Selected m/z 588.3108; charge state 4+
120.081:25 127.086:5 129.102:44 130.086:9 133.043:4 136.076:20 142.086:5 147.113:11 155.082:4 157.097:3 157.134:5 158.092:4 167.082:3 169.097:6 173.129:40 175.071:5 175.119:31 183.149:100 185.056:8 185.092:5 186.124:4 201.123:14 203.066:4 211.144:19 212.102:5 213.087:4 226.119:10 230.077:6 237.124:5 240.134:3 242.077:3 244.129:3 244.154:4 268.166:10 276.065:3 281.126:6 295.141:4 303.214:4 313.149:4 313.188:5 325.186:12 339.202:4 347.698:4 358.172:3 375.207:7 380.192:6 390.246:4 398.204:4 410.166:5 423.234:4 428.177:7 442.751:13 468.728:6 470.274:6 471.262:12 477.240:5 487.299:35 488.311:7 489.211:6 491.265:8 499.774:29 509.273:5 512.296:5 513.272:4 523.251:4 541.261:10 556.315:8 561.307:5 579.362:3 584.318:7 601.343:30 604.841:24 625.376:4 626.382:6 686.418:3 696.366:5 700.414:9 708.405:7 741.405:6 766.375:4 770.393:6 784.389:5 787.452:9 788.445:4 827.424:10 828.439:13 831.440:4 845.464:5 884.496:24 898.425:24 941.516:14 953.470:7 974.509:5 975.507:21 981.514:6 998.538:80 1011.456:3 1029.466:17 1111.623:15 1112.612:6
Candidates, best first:
#1 DSGPALKDNMIPIGGPSVNPSKR (confidence 99%)
PTMs: none; Formula: C100H168N30O33S; Theoretical neutral mass: 2349.2111 Da; Error: +1.3 ppm; Share of listed intensity explained: 64%; Backbone bonds with an ion: 17 of 22; Residues the ladder does not order: D1-S2, G3-A5, K7-D8, P16-S17
Assignments:
mz,ion
127.086,internal-GP-CO
155.082,internal-GP
157.097,internal-PS-CO
158.092,y1-NH3
167.082,internal-PS-H2O
169.097,internal-PA
175.071,a2
175.119,y1
183.149,internal-IP-CO
185.056,b2-H2O
185.092,internal-PS
203.066,b2
211.144,internal-IP
212.102,internal-NP
226.119,internal-GPA
230.077,internal-DN
242.077,b3-H2O
244.129,internal-KD
244.154,y4(2+)
268.166,internal-PIG
303.214,y2
313.149,internal-SGPA
313.188,internal-PSK
325.186,internal-PIGG
339.202,internal-GPAL
358.172,internal-KDN
390.246,y3
398.204,internal-PSVN
410.166,b5-H2O
428.177,b5
442.751,y8(2+)
470.274,y4-NH3
471.262,y9(2+)
487.299,y4
489.211,internal-KDNM
499.774,y10(2+)
509.273,internal-PIGGPS
523.251,b6-H2O
541.261,b6
556.315,y11(2+)
584.318,y5-NH3
601.343,y5
604.841,y12(2+)
700.414,y6
766.375,b8-H2O
784.389,b8
884.496,y8
898.425,b9
941.516,y9
981.514,y10-NH3
998.538,y10
1011.456,b10-H2O
1029.466,b10
1111.623,y11

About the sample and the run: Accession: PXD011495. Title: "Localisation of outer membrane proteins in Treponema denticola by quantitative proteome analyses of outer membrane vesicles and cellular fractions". The sample analysed here came from Treponema denticola ATCC 35405. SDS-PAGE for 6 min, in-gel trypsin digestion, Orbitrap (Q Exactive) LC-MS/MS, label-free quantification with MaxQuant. Sample conditions: strain: ATCC 35405. The digesting enzyme was trypsin. These spectra were measured on Q Exactive.